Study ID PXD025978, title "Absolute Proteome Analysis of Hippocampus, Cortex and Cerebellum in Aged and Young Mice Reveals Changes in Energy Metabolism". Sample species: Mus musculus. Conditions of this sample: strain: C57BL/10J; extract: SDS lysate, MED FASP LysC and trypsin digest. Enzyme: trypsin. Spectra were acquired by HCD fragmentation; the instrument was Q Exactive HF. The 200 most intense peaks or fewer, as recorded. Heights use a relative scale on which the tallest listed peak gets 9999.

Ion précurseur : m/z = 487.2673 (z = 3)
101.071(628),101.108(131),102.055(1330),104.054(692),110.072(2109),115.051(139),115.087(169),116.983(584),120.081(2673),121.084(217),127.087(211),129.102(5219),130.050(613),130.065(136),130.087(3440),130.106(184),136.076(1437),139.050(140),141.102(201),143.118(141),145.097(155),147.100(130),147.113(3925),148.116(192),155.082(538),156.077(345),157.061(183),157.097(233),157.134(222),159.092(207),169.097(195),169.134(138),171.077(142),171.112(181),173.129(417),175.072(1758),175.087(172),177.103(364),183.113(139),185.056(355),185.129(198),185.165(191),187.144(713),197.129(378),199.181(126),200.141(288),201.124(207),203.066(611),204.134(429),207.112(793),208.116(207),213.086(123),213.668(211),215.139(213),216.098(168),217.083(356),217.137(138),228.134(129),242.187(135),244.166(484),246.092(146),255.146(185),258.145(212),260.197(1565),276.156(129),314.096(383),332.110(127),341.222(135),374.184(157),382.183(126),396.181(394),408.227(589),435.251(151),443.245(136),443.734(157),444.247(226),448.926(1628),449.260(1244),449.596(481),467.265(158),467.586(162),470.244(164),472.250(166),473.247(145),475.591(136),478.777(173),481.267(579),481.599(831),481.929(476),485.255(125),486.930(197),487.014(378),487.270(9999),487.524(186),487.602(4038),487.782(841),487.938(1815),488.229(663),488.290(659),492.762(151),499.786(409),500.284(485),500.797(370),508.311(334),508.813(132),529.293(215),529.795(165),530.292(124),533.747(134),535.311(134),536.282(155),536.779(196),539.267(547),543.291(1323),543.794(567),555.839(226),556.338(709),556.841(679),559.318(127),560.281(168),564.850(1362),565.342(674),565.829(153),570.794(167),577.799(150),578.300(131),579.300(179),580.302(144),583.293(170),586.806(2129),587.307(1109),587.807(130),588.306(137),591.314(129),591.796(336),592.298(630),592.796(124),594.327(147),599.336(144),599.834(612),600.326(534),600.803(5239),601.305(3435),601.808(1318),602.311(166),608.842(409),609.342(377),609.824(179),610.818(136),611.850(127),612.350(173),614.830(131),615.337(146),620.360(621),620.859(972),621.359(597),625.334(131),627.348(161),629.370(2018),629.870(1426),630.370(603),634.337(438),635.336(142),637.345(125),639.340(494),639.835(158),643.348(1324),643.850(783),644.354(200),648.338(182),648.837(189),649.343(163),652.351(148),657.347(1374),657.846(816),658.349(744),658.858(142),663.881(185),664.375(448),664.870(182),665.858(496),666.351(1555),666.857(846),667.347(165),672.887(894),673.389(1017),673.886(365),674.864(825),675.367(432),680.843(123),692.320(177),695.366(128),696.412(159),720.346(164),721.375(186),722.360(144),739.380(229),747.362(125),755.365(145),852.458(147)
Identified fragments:
| m/z | ion |
|---|---|
| 101.108 | Imm-K |
| 102.055 | Imm-E |
| 129.102 | y1-H2O+ |
| 130.087 | y1-NH3+ |
| 147.113 | y1+ |
| 148.116 | y1+ isotope |
| 175.072 | a2+ |
| 185.056 | b2-H2O+ |
| 200.141 | int(IN-CO) |
| 203.066 | b2+ |
| 217.083 | int(SE) |
| 228.134 | int(IN) |
| 242.187 | y2-H2O+ |
| 260.197 | y2+ |
| 314.096 | b3-H2O+ |
| 332.110 | b3+ |
| 448.926 | y11+++ |
| 449.260 | y11+++ isotope |
| 449.596 | y11+++ 2nd isotope |
| 481.267 | precursor-H2O+++ |
| 481.599 | precursor-NH3+++ |
| 481.929 | precursor-NH3+++ isotope |
| 487.270 | precursor+++ |
| 487.602 | precursor+++ isotope |
| 487.938 | precursor+++ 2nd isotope |
| 492.762 | b8++ |
| 499.786 | y8-NH3++ |
| 500.284 | y8-NH3++ isotope |
| 508.311 | y8++ |
| 508.813 | y8++ isotope |
| 536.282 | b9++ |
| 536.779 | b9++ isotope |
| 555.839 | y9-H2O++ |
| 556.338 | y9-NH3++ |
| 556.841 | y9-NH3++ isotope |
| 564.850 | y9++ |
| 591.796 | b10-H2O++ |
| 592.298 | b10-NH3++ |
| 592.796 | b10-NH3++ isotope |
| 600.803 | b10++ |
| 601.305 | b10++ isotope |
| 601.808 | b10++ 2nd isotope |
| 602.311 | b10++ 3rd isotope |
| 620.360 | y10-H2O++ |
| 620.859 | y10-NH3++ |
| 621.359 | y10-NH3++ isotope |
| 629.370 | y10++ |
| 629.870 | y10++ isotope |
| 630.370 | y10++ 2nd isotope |
| 648.338 | b11-H2O++ |
| 648.837 | b11-NH3++ |
| 649.343 | b11-NH3++ isotope |
| 657.347 | b11++ |
| 657.846 | b11++ isotope |
| 658.349 | b11++ 2nd isotope |
| 663.881 | y11-H2O++ |
| 664.375 | y11-NH3++ |
| 672.887 | y11++ |
| 673.389 | y11++ isotope |
| 673.886 | y11++ 2nd isotope |
Match: DSEINRLRSELK - 0.99
Modifications: none | Molecular formula: C60H106N20O22 | Theoretical neutral mass: 1458.7791 Da | Precursor mass error: +0.7 ppm | Matched intensity: 59% | Cleavages seen: 8 of 11 | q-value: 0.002 | Source protein: Cytospin-B (Specc1, Q5SXY1) | Location: 180-191 | Protein's organism: Mus musculus | Observed mass: 1458.780 Da